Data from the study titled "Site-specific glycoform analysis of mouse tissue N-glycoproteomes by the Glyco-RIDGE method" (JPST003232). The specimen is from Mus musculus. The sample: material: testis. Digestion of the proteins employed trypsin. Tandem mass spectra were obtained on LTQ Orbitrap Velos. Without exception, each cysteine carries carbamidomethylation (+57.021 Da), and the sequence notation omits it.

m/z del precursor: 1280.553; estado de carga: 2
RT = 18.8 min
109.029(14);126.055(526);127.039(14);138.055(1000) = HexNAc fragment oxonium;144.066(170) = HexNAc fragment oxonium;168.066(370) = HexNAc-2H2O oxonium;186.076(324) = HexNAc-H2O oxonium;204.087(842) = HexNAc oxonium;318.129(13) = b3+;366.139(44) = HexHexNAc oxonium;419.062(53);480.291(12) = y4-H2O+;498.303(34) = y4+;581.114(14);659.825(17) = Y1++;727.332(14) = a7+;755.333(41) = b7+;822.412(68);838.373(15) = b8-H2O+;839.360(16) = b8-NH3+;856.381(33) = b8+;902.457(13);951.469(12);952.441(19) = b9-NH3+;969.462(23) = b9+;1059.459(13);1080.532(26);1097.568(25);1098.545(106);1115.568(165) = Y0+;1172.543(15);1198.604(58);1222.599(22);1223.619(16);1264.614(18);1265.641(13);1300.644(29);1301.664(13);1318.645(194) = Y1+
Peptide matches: {"STEVSNHTLK, glycosylated (about 1445 Da of glycan, composition uncertain)": "fairly confident"}
Precursor neutral mass: 2559.091 Da